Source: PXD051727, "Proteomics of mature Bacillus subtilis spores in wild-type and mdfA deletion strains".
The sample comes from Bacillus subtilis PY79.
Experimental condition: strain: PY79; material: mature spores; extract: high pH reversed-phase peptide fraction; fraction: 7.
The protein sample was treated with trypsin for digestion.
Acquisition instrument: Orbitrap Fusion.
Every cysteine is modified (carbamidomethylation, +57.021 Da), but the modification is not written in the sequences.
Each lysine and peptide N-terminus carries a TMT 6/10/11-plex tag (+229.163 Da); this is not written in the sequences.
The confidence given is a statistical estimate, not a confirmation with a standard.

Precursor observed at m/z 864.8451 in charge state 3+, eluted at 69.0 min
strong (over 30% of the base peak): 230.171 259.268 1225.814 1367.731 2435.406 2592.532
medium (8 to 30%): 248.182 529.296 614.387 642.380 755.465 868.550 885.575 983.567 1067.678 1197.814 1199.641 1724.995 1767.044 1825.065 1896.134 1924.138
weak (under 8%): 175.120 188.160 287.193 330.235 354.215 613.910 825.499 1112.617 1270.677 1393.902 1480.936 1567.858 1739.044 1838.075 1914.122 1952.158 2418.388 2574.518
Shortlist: {"GAGNILLKPASEGTGVIAGGPVR": 0.99}
Modified residues: only the fixed ones
Elemental formula: C109[13C]8H200N30[15N]2O33
Monoisotopic mass: 2591.5165 Da
Matched intensity: 67%
Bonds covered: 14 of 22
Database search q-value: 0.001
From protein: Small ribosomal subunit protein uS5 (rpsE, P21467)
Residues: 90-112
Residues whose order the peaks leave open: A2-N4, G13-T14, I17-V22
Assigned peaks:
y1: 175.12
tag ion: 230.17
b1: 287.19
a2: 330.24
y3-NH3: 354.22
b4: 529.30
a5: 614.39
b5: 642.38
b6: 755.47
y9: 825.50
b7: 868.55
y11: 983.57
y12: 1112.62
a8: 1197.81
y13: 1199.64
b8: 1225.81
y14: 1270.68
y15: 1367.73
b10: 1393.90
b11: 1480.94
y16: 1725.00
b15: 1825.07
y17: 1838.08
a16: 1896.13
b16: 1924.14
prec: 2592.53